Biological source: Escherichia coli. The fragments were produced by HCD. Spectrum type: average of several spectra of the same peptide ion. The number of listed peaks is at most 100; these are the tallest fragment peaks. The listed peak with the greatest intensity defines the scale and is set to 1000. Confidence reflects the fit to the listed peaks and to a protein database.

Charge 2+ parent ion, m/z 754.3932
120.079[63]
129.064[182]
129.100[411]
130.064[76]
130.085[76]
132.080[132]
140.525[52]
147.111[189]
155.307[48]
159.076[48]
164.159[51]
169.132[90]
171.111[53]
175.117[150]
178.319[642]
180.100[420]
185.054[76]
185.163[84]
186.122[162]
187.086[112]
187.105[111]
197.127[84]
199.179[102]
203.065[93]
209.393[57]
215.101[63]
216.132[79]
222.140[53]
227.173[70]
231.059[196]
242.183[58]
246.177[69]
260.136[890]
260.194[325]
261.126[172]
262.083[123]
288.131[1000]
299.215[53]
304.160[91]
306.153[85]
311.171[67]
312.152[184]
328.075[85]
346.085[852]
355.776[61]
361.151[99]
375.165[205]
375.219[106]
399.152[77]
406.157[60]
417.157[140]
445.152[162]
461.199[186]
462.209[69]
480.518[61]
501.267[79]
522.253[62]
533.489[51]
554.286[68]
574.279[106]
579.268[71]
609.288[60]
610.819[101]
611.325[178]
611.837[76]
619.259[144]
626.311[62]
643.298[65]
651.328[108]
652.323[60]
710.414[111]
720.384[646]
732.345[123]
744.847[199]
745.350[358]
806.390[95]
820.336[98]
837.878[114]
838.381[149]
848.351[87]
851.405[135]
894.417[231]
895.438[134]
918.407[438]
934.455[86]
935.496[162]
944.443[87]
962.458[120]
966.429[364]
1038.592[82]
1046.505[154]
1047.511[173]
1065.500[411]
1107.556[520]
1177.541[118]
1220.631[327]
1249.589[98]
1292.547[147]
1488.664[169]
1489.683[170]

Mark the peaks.
288.131: b2 | 260.136: a2 | 720.384: y6 | 1107.556: y10 | 129.100: y1-H2O | 1220.631: y11 | 260.194: y2 | 147.111: y1 | 461.199: internal-PFTD | 375.219: y3 | 574.279: internal-PFTDI | 610.819: y11++ | 130.085: y1-NH3 | 462.209: internal-PFTD isotope | 554.286: y10++ | 120.079: F immonium | 242.183: y2-H2O

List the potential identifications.
TWIGDSKPFTDIK (secure, 99%)

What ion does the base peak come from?
Peak m/z 288.131 -> b2: the first 2 residues (TW), charge 1+.

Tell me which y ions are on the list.
y1, y2, y3, y6, y10 and y11.